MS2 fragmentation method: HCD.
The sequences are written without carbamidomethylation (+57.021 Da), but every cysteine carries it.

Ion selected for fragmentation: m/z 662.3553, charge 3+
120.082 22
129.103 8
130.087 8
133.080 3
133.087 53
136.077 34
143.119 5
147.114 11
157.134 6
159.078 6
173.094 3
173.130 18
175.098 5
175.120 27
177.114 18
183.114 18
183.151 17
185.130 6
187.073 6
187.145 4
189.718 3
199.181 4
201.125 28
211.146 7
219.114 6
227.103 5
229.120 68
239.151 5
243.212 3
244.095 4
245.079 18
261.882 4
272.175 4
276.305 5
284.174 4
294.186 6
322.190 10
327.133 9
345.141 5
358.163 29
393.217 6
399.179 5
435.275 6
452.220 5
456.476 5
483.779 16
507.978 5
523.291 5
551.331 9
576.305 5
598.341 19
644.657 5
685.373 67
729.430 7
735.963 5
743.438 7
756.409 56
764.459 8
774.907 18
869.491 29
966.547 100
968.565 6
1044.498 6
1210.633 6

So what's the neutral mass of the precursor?
Take the m/z, subtract 1.00728, multiply what remains by 3, and you get 1984.044 Da.

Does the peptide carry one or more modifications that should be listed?
Negative.

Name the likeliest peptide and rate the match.
1. DRHPRLDEPLASYIFR	very strong

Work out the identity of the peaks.
966.547: y8
229.120: LD internal
685.373: y5
756.409: y6
136.077: immonium Y
869.491: y7
358.163: LDE internal
201.125: LD-CO internal
175.120: y1
120.082: immonium F
598.341: y4
245.079: DE internal
183.151: PL-CO internal
483.779: y8^2+
322.190: y2
211.146: PL internal
185.130: LA internal
435.275: y3
157.134: LA-CO internal
159.078: AS internal
227.103: EP internal

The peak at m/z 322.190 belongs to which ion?
The ion y2 gives the peak at m/z 322.190; it corresponds to the last 2 residues (FR), charge 1+.

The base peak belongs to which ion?
You are looking at y8 at m/z 966.547, which corresponds to the last 8 residues (PLASYIFR), charge 1+.